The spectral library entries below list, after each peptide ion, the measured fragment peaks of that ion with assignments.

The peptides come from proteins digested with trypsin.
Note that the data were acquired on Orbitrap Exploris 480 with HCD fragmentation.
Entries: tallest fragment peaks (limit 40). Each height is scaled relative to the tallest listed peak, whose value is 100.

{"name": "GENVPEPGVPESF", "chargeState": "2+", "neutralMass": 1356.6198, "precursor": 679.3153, "masses": [247.1113, 479.2145, 301.1148, 732.3568, 405.2132, 334.1398, 227.1029, 120.0811, 480.2476, 372.1885, 958.4565, 400.1827, 433.2073, 879.4264, 187.0722, 253.1174, 662.3546, 362.1723, 166.0865, 129.1031, 136.0766, 186.1252, 346.1835, 566.2947, 254.1513, 651.4827, 314.1377, 653.3319, 235.1102, 229.1562, 306.1480, 199.1093, 355.1649, 748.4490, 387.2046, 495.2808, 215.1408, 159.0775, 217.0822, 452.2529], "heights": [100, 55, 45, 40, 30, 30, 28, 27, 26, 23, 21, 21, 17, 14, 14, 13, 13, 13, 12, 10, 10, 10, 9, 9, 9, 8, 8, 7, 7, 7, 7, 7, 6, 6, 6, 6, 6, 6, 5, 5], "annotation": ["", "y4", "b3", "y7", "", "", "", "immonium F", "int(PEPGV)", "a4", "y9", "b4", "", "b9", "b2", "y2", "", "", "y1", "", "", "", "", "", "int(PGV)", "", "int(PES)", "", "y2-H2O", "", "", "", "", "", "", "", "", "a2", "", ""]}
Probability: 0.90